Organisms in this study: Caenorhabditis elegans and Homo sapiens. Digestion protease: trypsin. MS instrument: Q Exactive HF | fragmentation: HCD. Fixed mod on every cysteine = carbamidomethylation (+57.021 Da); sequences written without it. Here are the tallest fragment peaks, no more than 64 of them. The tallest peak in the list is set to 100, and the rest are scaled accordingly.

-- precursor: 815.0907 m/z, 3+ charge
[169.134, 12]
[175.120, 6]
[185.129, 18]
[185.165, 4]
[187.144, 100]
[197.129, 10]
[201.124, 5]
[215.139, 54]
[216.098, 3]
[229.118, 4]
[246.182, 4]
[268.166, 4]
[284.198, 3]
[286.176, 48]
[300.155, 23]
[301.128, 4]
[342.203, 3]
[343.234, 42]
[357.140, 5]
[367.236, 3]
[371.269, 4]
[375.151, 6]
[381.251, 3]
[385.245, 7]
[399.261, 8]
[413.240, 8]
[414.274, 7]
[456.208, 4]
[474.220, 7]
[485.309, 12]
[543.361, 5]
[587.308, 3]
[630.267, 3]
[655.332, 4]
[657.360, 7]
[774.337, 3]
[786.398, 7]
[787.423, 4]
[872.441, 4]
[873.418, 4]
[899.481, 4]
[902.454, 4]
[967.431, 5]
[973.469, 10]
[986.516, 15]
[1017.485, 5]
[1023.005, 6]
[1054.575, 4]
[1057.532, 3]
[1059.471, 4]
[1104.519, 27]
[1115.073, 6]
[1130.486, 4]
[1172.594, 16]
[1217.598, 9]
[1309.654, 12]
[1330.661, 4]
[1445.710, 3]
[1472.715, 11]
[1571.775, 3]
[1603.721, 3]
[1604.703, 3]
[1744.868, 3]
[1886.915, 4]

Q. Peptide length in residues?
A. Length: 23 residues.

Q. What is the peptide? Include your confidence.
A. TIALVSDTAVYHWSIEGDAAPVK (confidence 99%)

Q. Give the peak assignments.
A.
y2 246.182
y3 343.234
y4 414.274
y5 485.309
y7 657.360
y8 786.398
y9 899.481
y10 986.516
y11 1172.594
y12 1309.654
y12^2 655.332
y13 1472.715
y14 1571.775
y16^2 872.441
y18^2 973.469
y19^2 1023.005
y21^2 1115.073
b2 215.139
b3 286.176
b4 399.261
b2-18 197.129
b3-18 268.166
b4-18 381.251
a2 187.144
int IA 185.129
int SI 201.124
int ALV 284.198
int IEG 300.155
int YH 301.128
int SDTA 375.151

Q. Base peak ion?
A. The peak at m/z 187.144 is assigned to a2, which represents the first 2 residues (TI), charge 1+, minus CO.

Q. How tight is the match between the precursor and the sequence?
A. Compared with the calculated m/z (815.0883), the error amounts to +2.9 ppm.